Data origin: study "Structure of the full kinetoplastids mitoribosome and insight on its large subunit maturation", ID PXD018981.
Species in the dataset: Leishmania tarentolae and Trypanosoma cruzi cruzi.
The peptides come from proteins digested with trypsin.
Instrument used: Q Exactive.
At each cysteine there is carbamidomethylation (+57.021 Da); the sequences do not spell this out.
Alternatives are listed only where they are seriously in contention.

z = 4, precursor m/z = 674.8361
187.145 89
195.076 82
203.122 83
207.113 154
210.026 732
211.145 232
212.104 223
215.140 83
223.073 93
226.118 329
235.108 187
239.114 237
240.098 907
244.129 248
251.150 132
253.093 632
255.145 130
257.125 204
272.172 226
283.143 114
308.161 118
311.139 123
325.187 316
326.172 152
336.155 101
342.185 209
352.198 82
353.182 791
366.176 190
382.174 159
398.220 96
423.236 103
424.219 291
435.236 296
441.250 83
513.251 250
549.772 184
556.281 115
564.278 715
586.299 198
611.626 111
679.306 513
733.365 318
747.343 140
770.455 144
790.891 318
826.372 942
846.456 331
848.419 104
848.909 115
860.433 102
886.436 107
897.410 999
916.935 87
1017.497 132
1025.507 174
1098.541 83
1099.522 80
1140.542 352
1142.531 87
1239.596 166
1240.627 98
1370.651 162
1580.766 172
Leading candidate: QQLAYFLHDPLMVDKAFDEYPR, firm
Mods: none
Theoretical neutral mass: 2695.3105 Da
Precursor error: +1.8 ppm
Share of listed intensity explained: 79%
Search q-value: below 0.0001
Observed mass: 2695.315 Da
Residues whose order the peaks leave open: L3-A4, Y5-L7, H8-D9, P10-L11, P21-R22
Peak identities:
mz,ion
207.113,int AY-CO
211.145,int PL
235.108,int AY
239.114,b2-H2O
240.098,b2-NH3
244.129,int DK
251.150,int LH
253.093,int HD
255.145,y2-NH3
257.125,b2
272.172,y2
283.143,int YF-CO
311.139,int YF
326.172,int DPL
342.185,int PLM
352.198,b3-H2O
353.182,b3-NH3
366.176,int LHD
382.174,int AYF
398.220,int FLH
423.236,b4-H2O
424.219,b4-NH3
435.236,y3
441.250,b4
513.251,y8(2+)
549.772,b9-H2O(2+)
556.281,int PLMVD
564.278,y4
586.299,b5-H2O
611.626,y15(3+)
679.306,y5
733.365,b6-H2O
790.891,y13(2+)
826.372,y6
846.456,b7-H2O
897.410,y7
916.935,y15(2+)
1025.507,y8
1098.541,b9-H2O
1099.522,b9-NH3
1140.542,y9
1239.596,y10
1370.651,y11
1580.766,y13